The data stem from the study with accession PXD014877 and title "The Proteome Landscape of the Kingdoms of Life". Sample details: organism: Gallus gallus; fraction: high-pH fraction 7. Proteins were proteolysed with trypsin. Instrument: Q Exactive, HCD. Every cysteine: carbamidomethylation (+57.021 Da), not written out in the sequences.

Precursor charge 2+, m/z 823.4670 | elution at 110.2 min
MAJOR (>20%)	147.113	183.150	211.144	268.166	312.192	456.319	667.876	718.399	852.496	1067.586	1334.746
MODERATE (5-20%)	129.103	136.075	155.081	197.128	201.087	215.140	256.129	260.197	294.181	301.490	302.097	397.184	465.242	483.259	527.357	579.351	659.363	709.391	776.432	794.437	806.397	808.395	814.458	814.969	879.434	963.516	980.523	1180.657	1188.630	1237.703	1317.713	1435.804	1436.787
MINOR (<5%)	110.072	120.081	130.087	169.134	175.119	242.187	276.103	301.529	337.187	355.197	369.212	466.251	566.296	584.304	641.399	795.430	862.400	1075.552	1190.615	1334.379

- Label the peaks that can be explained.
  [(129.10, "y1-18"), (130.09, "y1-17"), (147.11, "y1"), (155.08, "PG internal"), (169.13, "PV-28 internal"), (183.15, "a2"), (197.13, "PV internal"), (211.14, "b2"), (215.14, "LT internal"), (242.19, "y2-18"), (256.13, "TPG internal"), (260.20, "y2"), (268.17, "PGL internal"), (294.18, "b3-18"), (312.19, "b3"), (355.20, "PGLS internal"), (369.21, "LTPG internal"), (397.18, "PNNA internal"), (456.32, "y4"), (483.26, "PGLSQ internal"), (527.36, "y5"), (579.35, "b6"), (641.40, "y6"), (659.36, "y13-17^2+"), (667.88, "y13^2+"), (709.39, "y14-18^2+"), (718.40, "y14^2+"), (776.43, "b8-18"), (794.44, "b8"), (814.46, "p-18^2+"), (852.50, "y8"), (1067.59, "y10"), (1190.62, "b12"), (1237.70, "y12"), (1317.71, "y13-17"), (1334.75, "y13"), (1435.80, "y14")]

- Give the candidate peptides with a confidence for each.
  PLTPGLSQPNNAPVLK (very strong)